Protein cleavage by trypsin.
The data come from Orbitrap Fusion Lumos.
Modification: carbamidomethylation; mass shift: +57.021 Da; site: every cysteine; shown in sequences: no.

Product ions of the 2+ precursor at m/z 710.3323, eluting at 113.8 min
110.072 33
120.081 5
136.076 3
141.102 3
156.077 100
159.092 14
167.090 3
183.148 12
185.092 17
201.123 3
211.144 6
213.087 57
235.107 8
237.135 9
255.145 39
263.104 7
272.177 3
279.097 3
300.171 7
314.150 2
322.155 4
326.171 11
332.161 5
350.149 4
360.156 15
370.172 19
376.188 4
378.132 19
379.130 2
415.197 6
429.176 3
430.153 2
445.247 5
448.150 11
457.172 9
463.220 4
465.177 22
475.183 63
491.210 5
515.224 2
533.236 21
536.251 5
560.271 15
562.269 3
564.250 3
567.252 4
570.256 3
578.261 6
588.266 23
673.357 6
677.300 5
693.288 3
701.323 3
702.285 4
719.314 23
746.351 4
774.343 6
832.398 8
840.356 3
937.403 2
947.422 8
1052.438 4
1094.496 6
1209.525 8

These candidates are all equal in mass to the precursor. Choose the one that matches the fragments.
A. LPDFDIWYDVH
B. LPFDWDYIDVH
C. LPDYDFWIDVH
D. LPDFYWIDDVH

Answer: A

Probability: 0.99
Interpreted peaks:
  110.072 imm. H
  120.081 imm. F
  136.076 imm. Y
  156.077 y1
  159.092 imm. W
  183.148 a2
  185.092 internal PD-CO
  211.144 b2
  213.087 internal PD
  235.107 internal DF-CO
  237.135 y2-H2O
  255.145 y2
  263.104 internal DF
  272.177 internal IW-CO
  279.097 internal YD
  300.171 internal IW
  322.155 internal WY-CO
  326.171 b3
  350.149 internal WY
  360.156 internal PDF
  370.172 y3
  376.188 internal FDI
  378.132 internal DFD
  415.197 internal DIW
  465.177 internal WYD
  475.183 internal PDFD
  491.210 internal DFDI
  515.224 y4-H2O
  533.236 y4
  560.271 a5
  562.269 internal FDIW
  570.256 b5-H2O
  578.261 internal DIWY
  588.266 b5
  701.323 precursor-H2O++
  719.314 y5
  774.343 internal PDFDIW
  832.398 y6
  947.422 y7
  1094.496 y8
  1209.525 y9